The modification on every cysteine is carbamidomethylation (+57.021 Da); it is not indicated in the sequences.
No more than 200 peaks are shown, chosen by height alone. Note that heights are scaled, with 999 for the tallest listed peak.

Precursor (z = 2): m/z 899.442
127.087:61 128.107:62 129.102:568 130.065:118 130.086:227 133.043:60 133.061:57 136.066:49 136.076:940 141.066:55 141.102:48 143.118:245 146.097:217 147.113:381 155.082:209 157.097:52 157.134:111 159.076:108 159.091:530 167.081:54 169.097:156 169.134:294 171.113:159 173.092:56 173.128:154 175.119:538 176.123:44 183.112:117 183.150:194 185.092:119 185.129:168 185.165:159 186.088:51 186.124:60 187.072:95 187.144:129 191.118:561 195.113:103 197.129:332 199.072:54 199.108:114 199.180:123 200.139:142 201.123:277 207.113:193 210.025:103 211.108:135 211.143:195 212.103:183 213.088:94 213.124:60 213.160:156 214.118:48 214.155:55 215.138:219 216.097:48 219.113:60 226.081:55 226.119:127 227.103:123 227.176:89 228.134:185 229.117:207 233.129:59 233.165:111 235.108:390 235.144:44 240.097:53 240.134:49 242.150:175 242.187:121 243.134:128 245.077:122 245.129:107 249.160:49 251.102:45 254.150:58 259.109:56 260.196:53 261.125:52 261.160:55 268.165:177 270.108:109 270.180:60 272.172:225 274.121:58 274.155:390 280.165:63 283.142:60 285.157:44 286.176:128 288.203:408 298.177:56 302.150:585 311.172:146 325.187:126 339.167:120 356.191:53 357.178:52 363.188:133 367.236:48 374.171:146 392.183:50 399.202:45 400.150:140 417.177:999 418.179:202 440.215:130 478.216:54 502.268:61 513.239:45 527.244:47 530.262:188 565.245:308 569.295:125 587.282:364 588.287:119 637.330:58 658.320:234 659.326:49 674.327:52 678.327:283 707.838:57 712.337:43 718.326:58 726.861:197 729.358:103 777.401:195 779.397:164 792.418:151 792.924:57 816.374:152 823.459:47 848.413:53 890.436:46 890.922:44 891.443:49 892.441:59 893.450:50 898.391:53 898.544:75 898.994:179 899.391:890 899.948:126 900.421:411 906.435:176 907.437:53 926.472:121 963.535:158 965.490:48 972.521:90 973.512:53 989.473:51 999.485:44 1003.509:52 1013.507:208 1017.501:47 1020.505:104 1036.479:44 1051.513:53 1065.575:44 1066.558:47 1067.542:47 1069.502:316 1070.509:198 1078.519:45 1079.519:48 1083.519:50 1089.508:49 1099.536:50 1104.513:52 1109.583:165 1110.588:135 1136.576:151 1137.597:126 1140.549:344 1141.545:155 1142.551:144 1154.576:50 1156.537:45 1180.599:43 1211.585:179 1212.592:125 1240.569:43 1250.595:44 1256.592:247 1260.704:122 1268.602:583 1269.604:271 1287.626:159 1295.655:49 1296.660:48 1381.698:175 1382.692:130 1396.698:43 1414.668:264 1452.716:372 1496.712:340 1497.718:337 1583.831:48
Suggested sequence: (+26.02)-FQDLGAAYEVLSDSEK (confidence 0.90)
Modifications: an acetaldehyde adduct on the N-terminus
Theoretical neutral mass: 1796.8469 Da
Matched intensity: 37%
Bonds covered: 13 of 15
Protein match: DnaJ homolog subfamily B member 11 (DNAJB11, Q9UBS4)
Location: 67-82
Species: Homo sapiens
Observed mass: 1796.869 Da
Fragment ions: 129.102 is y1-18, 130.086 is y1-17, 136.076 is Y immonium, 146.097 is a1, 147.113 is y1, 242.150 is int(LGA), 274.155 is a2, 302.150 is b2, 357.178 is int(QDL), 363.188 is y3, 374.171 is int(YEV-18), 392.183 is int(YEV), 400.150 is b3-17, 417.177 is b3, 418.179 is b3+i, 478.216 is y4, 502.268 is a4, 513.239 is b4-17, 530.262 is b4, 565.245 is y5, 587.282 is b5, 588.287 is b5+i, 658.320 is b6, 659.326 is b6+i, 678.327 is y6, 712.337 is b7-17, 729.358 is b7, 777.401 is y7, 890.436 is prec-18(2+), 890.922 is prec-17(2+), 906.435 is y8, 907.437 is y8+i, 1069.502 is y9, 1070.509 is y9+i, 1140.549 is y10, 1141.545 is y10+i, 1142.551 is y10+2i, 1211.585 is y11, 1212.592 is y11+i, 1250.595 is y12-18, 1268.602 is y12, 1269.604 is y12+i, 1381.698 is y13, 1382.692 is y13+i, 1496.712 is y14, 1497.718 is y14+i

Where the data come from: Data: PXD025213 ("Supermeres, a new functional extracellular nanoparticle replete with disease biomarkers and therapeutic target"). The sample was obtained from Homo sapiens. The protease here was trypsin. Tandem mass spectra were obtained on Q Exactive Plus by means of HCD fragmentation.